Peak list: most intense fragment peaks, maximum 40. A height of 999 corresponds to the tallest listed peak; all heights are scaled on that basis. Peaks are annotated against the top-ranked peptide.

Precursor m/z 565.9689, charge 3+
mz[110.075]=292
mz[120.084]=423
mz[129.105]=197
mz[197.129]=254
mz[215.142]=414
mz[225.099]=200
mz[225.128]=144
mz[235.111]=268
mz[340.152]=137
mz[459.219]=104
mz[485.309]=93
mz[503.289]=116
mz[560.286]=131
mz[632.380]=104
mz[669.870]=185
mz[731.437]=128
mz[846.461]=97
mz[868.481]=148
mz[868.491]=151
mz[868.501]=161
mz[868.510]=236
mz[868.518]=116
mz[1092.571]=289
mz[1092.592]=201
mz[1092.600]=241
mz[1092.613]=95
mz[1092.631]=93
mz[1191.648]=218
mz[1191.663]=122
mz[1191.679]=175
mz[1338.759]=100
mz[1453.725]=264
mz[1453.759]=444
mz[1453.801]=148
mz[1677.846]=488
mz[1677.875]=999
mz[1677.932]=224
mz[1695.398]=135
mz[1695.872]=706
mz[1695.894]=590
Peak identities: a2 at 215.142, b2-H2O at 225.128, b3-H2O at 340.152, y8++ at 503.289, parent-NH3+++ at 560.286, y5 at 632.380, y11++ at 669.870, y6 at 731.437, y7 at 868.501, y9 at 1092.592, y10 at 1191.663, y12 at 1453.759, parent at 1695.894
Best hit: ELDFVSHHVRTKLD, 99%
Modified residues: none
Precursor mass error: +6.4 ppm
Cleavages seen: 8 of 13
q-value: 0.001
Taxon: Homo sapiens
Neutral mass: 1694.885 Da

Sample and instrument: This one is from Homo sapiens. Experimental condition: run type: fraction series; strain: IHW09100; material: HLA-homozygous B lymphoblastoid cells; medium: RPMI with 15% fetal bovine serum and sodium pyruvate; extract: HLA-DQ-bound peptides (SPVL3 antibody affinity eluate); fraction: RP-HPLC fraction 20. The analysis was done without digesting the sample with a protease. Mass spectrometer: TripleTOF 5600.